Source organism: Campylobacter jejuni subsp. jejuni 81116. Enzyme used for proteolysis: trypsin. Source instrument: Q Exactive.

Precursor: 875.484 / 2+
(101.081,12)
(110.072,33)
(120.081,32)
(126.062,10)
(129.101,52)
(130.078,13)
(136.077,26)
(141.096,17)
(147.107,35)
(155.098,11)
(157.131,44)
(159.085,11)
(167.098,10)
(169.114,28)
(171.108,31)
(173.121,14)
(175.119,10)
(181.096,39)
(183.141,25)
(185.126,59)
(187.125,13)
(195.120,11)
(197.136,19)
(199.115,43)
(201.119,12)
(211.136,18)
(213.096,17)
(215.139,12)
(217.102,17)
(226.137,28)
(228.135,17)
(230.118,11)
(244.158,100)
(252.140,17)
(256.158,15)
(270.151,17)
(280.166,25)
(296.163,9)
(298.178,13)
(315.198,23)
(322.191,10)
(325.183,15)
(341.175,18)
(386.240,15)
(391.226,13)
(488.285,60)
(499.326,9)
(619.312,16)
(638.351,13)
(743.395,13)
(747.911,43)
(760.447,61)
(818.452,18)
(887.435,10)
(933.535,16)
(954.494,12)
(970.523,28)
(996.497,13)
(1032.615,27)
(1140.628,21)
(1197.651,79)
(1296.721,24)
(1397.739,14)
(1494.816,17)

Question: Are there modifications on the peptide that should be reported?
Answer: Negative.

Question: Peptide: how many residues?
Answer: Number of residues: 18.

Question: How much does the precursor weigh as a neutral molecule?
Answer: 1748.953 Da [(m/z − 1.00728) × 2].

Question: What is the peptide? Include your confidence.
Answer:
  ALAPTVGGINLEDIAAPK	0.90

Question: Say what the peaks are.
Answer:
157.131  a2
185.126  b2
228.135  internal-GGI
298.178  y3-NH3
315.198  y3
386.240  y4
499.326  y5
743.395  y7
747.911  y15++
970.523  y9
1140.628  y11
1197.651  y12
1296.721  y13
1494.816  y15

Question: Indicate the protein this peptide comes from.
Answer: Malate dehydrogenase (AA929_03920, A0A5Y9F9H8), residues 120 to 137 (shared; other genes: 26).